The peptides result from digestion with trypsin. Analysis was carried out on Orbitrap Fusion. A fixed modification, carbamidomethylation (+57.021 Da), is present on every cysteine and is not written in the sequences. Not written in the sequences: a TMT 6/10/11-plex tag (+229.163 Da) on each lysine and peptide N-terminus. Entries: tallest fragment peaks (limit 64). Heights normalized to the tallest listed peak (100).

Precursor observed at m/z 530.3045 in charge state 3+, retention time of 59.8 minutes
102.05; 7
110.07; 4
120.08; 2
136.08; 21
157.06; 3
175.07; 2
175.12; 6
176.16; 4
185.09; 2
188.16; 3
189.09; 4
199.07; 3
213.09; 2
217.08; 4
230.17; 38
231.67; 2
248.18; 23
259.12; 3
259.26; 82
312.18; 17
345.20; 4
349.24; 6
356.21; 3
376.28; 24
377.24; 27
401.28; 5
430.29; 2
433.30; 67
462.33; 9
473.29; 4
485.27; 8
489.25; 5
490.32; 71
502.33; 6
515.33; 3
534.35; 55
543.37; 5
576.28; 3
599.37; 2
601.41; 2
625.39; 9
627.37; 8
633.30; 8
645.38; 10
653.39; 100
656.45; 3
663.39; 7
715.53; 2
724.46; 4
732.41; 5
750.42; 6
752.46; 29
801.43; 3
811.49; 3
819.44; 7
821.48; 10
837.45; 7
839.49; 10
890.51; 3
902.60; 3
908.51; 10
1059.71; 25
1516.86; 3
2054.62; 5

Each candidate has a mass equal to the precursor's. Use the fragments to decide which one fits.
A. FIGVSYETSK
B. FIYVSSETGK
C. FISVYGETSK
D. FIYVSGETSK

FIYVSSETGK (B).

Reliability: 99%
What each peak is: 376.28 is y1; 433.30 is y2; 534.35 is y3; 663.39 is y4; 750.42 is y5; 837.45 is y6; 377.24 is b1; 490.32 is b2; 653.39 is b3; 752.46 is b4; 839.49 is b5; 645.38 is y4-H2O; 732.41 is y5-H2O; 819.44 is y6-H2O; 821.48 is b5-H2O; 908.51 is b6-H2O; 349.24 is a1; 462.33 is a2; 625.39 is a3; 724.46 is a4; 811.49 is a5; 157.06 is internal SS-H2O; 175.07 is internal SS; 189.09 is internal SE-CO; 199.07 is internal SE-H2O; 217.08 is internal SE; 102.05 is immonium E; 120.08 is immonium F; 136.08 is immonium Y; 230.17 is cleaved tag